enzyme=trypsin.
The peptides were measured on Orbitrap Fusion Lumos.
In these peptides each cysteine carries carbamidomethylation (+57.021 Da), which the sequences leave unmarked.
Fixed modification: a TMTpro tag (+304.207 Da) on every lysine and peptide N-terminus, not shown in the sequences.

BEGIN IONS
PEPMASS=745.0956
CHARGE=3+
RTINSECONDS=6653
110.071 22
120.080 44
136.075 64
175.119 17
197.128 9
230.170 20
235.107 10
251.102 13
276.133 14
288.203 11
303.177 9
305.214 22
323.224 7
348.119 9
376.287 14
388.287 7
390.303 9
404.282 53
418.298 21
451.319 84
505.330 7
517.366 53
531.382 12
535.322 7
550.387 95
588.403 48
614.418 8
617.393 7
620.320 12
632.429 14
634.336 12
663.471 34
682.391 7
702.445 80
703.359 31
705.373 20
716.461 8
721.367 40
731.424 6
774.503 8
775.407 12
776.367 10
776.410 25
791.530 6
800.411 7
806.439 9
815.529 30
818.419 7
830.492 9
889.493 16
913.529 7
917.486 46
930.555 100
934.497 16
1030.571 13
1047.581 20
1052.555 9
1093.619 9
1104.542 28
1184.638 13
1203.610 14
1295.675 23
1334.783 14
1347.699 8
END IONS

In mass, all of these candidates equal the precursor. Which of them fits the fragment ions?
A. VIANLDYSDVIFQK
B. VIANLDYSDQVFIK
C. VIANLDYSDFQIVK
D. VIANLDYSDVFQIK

The answer is C, VIANLDYSDFQIVK.

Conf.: 0.99
Ions assigned:
m/z 120.080: imm F
m/z 136.075: imm Y
m/z 251.102: internal YS
m/z 276.133: internal FQ
m/z 305.214: tag ion
m/z 376.287: a1
m/z 404.282: b1
m/z 451.319: y1
m/z 517.366: b2
m/z 550.387: y2
m/z 588.403: b3
m/z 663.471: y3
m/z 702.445: b4
m/z 774.503: y4-NH3
m/z 791.530: y4
m/z 815.529: b5
m/z 913.529: b6-NH3
m/z 930.555: b6
m/z 1093.619: b7
m/z 1295.675: b9
Probably mixed in: EAEAAIYHLQLFEELR (3+), giving y1 175.119, y2 288.203, b3 634.336, b4 705.373, b5 776.410, y6 806.439, b6 889.493, y7 934.497, y8 1047.581, b7 1052.555, y9 1184.638, y10 1347.699